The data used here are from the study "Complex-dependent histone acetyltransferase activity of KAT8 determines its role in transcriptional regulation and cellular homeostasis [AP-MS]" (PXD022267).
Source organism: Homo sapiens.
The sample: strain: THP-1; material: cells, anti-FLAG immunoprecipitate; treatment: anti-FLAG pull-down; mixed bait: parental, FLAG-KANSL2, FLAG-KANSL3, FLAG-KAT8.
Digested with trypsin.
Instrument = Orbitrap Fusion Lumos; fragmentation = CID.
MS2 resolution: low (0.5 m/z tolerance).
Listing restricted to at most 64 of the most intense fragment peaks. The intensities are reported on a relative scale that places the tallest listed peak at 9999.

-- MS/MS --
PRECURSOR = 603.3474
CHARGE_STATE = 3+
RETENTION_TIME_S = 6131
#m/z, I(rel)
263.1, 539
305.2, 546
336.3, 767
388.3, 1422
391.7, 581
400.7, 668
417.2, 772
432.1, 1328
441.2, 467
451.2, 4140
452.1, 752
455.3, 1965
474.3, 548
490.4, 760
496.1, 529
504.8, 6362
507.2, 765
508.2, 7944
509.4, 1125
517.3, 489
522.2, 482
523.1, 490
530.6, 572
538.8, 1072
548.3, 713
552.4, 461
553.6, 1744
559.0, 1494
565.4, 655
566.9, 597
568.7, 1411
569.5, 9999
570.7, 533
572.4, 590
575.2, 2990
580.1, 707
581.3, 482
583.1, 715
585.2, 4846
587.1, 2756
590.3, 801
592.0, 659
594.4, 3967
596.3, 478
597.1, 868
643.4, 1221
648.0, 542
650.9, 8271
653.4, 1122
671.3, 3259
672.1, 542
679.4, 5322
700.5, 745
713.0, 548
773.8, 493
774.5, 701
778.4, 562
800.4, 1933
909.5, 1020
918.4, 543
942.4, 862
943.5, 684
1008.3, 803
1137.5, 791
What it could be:
1. (tmtpro)-LVFGGMVEYGK(tmtpro) (firm, 99%)
Intensity explained: 55%
Bond coverage: 7 of 10
Taxon: Homo sapiens
Measured neutral mass: 1807.020 Da
Residues whose order the peaks leave open: L1-V2, F3-G5
Peaks accounted for:
| m/z | ion |
|---|---|
| 336.3 | y3 2+ |
| 400.7 | y4 2+ |
| 451.2 | y1 |
| 452.1 | y1 M+1 |
| 455.3 | b6 2+ |
| 504.8 | b7 2+ |
| 508.2 | y2 |
| 509.4 | y2 M+1 |
| 517.3 | b2 |
| 569.5 | b8 2+ |
| 650.9 | b9 2+ |
| 671.3 | y3 |
| 672.1 | y3 M+1 |
| 679.4 | b10 2+ |
| 778.4 | b5 |
| 800.4 | y4 |
| 909.5 | b6 |
| 1137.5 | b8 |